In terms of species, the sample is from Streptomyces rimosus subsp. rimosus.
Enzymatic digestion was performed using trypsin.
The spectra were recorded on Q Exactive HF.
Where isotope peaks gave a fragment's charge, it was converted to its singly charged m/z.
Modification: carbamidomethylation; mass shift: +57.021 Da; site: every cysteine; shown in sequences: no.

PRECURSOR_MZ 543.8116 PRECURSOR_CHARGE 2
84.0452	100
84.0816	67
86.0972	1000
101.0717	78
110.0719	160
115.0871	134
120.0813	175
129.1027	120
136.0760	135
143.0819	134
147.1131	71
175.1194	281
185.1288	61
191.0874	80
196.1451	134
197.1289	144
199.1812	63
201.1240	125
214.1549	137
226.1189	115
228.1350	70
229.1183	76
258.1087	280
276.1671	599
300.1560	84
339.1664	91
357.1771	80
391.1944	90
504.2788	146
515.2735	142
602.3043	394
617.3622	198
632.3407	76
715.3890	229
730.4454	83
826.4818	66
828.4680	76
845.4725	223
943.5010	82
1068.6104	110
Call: QLDLLIDTR
Assignment confidence: very strong, 99%
Modifications: none
Precursor error: +0.5 ppm
Explained intensity: 51%
Backbone bonds with an ion: 7 of 8
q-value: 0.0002
Source protein: MIO-dependent tyrosine 2,3-aminomutase (SRIMR7_04865, A0ABY3YUN7)
Position in protein: 356-364
Observed mass: 1085.609 Da
Peak assignments: 84.0452 (immonium Q-NH3), 86.0972 (immonium L/I), 101.0717 (a1), 175.1194 (y1), 201.1240 (LD-CO internal), 214.1549 (a2), 229.1183 (LD internal), 276.1671 (y2), 339.1664 (b3-H2O), 357.1771 (b3), 391.1944 (y3), 504.2788 (y4), 617.3622 (y5), 730.4454 (y6), 845.4725 (y7)